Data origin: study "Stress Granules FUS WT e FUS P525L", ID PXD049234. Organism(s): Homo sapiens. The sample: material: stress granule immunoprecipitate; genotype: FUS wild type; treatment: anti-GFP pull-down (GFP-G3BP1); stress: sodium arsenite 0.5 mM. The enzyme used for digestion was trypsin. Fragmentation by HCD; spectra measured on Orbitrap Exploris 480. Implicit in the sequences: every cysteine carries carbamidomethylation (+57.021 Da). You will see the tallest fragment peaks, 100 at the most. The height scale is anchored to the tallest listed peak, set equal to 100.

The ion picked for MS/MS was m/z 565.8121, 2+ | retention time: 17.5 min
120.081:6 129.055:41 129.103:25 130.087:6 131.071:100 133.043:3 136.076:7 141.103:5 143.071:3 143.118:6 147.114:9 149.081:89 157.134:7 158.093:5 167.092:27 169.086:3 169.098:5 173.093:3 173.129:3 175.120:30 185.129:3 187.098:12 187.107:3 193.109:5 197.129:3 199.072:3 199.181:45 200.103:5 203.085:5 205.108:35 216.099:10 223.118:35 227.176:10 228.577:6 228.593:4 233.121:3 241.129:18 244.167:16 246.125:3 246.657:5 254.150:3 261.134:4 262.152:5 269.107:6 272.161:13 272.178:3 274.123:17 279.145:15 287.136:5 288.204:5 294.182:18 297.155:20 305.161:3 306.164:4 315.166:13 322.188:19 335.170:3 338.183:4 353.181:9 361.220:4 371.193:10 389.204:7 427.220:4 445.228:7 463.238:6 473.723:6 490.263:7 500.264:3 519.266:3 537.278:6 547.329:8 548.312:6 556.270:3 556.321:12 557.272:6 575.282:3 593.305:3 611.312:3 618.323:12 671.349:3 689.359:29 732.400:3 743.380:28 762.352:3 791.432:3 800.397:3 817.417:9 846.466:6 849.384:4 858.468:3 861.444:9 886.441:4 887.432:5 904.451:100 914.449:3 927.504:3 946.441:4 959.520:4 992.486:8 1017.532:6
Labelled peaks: 175.12 y1, 262.15 y2, 361.22 y3, 490.26 y4, 618.32 y5, 689.36 y6, 817.42 y7, 904.45 y8, 1017.53 y9, 227.18 b2, 158.09 y1-NH3, 671.35 y6-H2O, 800.40 y7-NH3, 886.44 y8-H2O, 887.43 y8-NH3, 500.26 y9-H2O^2, 199.18 a2, 287.14 int(SQA)
Assignment: LISQAQEVSR (near certain, 99%)
Modified residues: none
Calculated mass: 1129.6091 Da
Mass error: +0.5 ppm
Matched intensity: 25%
Bonds covered: 9 of 9
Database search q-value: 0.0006
Protein match: Kinesin-like protein KIFC3 (KIFC3, Q9BVG8)
Species: Homo sapiens
Observed mass: 1129.610 Da
Order not shown by the fragments: none